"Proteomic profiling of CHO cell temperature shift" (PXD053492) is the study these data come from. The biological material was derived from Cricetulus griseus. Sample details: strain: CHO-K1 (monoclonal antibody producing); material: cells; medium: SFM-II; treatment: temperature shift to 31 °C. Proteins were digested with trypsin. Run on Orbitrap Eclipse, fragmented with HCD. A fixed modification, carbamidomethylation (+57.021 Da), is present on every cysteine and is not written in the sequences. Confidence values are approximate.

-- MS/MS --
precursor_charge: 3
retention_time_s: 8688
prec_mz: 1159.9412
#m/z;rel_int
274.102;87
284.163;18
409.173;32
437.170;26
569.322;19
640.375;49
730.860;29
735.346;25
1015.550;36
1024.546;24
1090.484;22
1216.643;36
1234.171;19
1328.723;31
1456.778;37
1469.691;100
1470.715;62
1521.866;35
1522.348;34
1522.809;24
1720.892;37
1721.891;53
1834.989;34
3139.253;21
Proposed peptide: TGDYPSLSAIDIQVLALTYQLEAEFVGVSHLK 60%; else something unlisted 40%
Fragment annotation:
y6 640.38
y9 +EFV 1015.55
y12 +LEA 1328.72
y13 +Q 1456.78
y15 +TY 1720.89
b3 +TGD 274.10
b4 +Y 437.17
a4 409.17
y15 isotope 1721.89